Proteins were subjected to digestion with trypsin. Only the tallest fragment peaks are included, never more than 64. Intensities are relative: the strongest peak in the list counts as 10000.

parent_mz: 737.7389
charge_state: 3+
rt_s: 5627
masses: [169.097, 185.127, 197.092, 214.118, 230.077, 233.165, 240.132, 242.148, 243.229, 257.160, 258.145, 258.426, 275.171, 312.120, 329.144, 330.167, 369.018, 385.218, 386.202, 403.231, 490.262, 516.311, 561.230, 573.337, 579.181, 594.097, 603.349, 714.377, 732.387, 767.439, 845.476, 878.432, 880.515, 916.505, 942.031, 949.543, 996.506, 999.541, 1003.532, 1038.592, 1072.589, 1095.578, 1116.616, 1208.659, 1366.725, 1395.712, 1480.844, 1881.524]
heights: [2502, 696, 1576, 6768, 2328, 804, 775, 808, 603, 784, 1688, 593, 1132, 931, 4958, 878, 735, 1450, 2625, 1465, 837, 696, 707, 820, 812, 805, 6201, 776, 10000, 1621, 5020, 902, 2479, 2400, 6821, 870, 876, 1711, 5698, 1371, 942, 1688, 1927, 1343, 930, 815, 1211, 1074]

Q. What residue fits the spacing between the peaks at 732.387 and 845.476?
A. Taking the difference yields 113.089, in agreement with leucine or isoleucine (L/I), residue mass 113.084.

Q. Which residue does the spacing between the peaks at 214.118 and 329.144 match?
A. The gap equals 115.026 and corresponds to aspartate (D), which has a residue mass of 115.027.

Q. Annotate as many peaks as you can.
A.
y2 +QK 275.171
y3 +Q 403.231
y4 +I 516.311
y5 +S 603.349
y6 +E 732.387
y7 +L 845.476
y8 +A 916.505
y9 +S 1003.532
y10 +L 1116.616
y17(2+) 942.031
y18(2+) +D 999.541
b2 +VN 214.118
b3 +D 329.144
b9 996.506
b10 +V 1095.578
b11 +L 1208.659
b13 +SA 1366.725
y2-18 257.160
y2-17 258.145
y3-18 385.218
y3-17 386.202
y6-18 714.377
b2-17 197.092
b3-17 312.120
int PA 169.097
int AL 185.127
int ND 230.077
int IQ 242.148
int LES 330.167

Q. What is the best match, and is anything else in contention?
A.
#1 VNDPATLREVLSALESIQQK	confident, 99%